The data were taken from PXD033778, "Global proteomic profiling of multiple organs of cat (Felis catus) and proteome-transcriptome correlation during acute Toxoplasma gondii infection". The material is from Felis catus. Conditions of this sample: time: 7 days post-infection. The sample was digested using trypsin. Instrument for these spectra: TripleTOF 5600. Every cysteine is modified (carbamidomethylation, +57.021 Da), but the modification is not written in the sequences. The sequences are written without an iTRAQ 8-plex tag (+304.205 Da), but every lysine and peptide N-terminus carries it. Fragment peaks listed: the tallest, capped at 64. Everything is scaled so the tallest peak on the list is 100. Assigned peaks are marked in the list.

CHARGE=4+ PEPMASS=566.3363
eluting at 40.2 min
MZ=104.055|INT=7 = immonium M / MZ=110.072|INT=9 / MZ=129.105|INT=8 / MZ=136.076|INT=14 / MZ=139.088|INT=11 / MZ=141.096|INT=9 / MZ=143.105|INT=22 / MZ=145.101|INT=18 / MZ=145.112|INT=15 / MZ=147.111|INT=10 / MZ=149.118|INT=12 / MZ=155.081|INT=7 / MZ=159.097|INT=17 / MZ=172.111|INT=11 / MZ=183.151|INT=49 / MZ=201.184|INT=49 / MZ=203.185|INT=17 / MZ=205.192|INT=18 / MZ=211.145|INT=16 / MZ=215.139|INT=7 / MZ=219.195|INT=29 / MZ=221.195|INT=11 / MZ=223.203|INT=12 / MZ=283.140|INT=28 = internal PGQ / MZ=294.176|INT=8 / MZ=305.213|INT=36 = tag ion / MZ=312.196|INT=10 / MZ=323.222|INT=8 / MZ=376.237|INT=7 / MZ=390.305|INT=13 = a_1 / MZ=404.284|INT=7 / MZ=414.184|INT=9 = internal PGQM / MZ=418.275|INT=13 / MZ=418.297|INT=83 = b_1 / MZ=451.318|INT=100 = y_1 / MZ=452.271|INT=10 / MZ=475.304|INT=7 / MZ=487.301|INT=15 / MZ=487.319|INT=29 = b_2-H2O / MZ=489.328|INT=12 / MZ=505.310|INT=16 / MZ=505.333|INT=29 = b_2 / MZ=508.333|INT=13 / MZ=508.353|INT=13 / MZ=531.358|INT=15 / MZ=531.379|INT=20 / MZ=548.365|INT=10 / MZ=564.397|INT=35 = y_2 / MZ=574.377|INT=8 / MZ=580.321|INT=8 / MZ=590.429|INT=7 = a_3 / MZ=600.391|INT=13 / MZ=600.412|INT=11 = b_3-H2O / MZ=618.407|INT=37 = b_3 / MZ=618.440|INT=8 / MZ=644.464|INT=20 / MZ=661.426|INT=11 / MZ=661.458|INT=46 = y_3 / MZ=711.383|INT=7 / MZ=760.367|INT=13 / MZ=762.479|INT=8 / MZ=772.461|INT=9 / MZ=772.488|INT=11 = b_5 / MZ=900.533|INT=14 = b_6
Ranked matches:
* ISLPGQMTGTPITPLK, probability 99%
PTMs: only the fixed ones
Chemical formula: C88[13C]14H176N24[15N]2O28S
Mass error: -5.2 ppm
Matched intensity: 43%
Cleavages seen: 8 of 15
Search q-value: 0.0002
From protein: PDZ GRASP-type domain-containing protein (GORASP2, A0ABI7YVC2)
Organism: Felis catus